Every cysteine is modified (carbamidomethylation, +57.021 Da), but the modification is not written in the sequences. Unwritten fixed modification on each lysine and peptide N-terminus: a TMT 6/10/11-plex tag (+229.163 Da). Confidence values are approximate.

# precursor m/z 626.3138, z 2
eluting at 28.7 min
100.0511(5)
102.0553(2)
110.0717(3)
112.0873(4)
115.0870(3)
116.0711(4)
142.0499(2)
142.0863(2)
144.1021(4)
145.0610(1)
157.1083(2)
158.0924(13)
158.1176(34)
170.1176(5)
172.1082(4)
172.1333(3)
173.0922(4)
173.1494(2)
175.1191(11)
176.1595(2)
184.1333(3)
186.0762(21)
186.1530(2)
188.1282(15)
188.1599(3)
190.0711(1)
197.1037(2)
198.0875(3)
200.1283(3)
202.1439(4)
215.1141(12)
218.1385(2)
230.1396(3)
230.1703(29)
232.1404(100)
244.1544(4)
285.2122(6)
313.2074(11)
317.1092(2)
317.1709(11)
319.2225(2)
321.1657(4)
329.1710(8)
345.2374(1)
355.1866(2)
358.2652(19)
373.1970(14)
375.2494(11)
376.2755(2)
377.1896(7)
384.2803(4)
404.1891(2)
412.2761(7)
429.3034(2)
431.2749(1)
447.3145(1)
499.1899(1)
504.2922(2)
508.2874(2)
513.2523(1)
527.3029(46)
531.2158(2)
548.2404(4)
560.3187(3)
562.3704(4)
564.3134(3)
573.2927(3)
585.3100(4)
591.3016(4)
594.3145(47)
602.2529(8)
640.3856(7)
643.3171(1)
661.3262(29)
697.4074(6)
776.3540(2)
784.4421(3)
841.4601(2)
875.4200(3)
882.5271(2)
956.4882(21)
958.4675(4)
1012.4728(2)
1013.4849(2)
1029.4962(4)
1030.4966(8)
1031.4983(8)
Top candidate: M[Oxidation]VDLGSGDGR (prob. 99%)
PTMs: oxidation on M1
Elemental formula: C47[13C]4H87N14[15N]O19S
Calculated monoisotopic mass: 1250.6128 Da
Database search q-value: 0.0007
From protein: Adenine nucleotide translocase lysine N-methyltransferase (Antkmt, Q501J2)
Protein's organism: Mus musculus
Neutral mass: 1250.613 Da
Stretches of unproven order: G5-S6, G7-D8
Matched peaks: 175.1191 y_1 +R | 232.1404 y_2 +G | 404.1891 y_4 +GD | 548.2404 y_6 +GS | 661.3262 y_7 +L | 776.3540 y_8 +D | 875.4200 y_9 +V | 591.3016 b_3 +M[Oxidation]VD | 157.1083 y_1-H2O | 158.0924 y_1-NH3 | 215.1141 y_2-NH3 | 531.2158 y_6-NH3 | 643.3171 y_7-H2O | 412.2761 b_2-CH4SO | 527.3029 b_3-CH4SO | 573.2927 b_3-H2O | 640.3856 b_4-CH4SO | 697.4074 b_5-CH4SO | 784.4421 b_6-CH4SO | 841.4601 b_7-CH4SO | 956.4882 b_8-CH4SO | 594.3145 p-CH4SO^2+ | 317.1092 int GSGD | 112.0873 Imm-R-NH3 | 230.1703 cleaved tag

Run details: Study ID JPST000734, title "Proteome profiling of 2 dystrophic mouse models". The sample was taken from Mus musculus. The sample: strain: C57BL/6 background; material: tibialis anterior muscle; health: mixed: healthy and Duchenne muscular dystrophy models; time: 16 weeks of age; multiplexed genotypes: wild type, mdx, mdx52 (3 mice each); fraction: IEF fraction 19. Proteins were proteolysed with trypsin. Acquisition details: instrument Q Exactive, fragmentation HCD.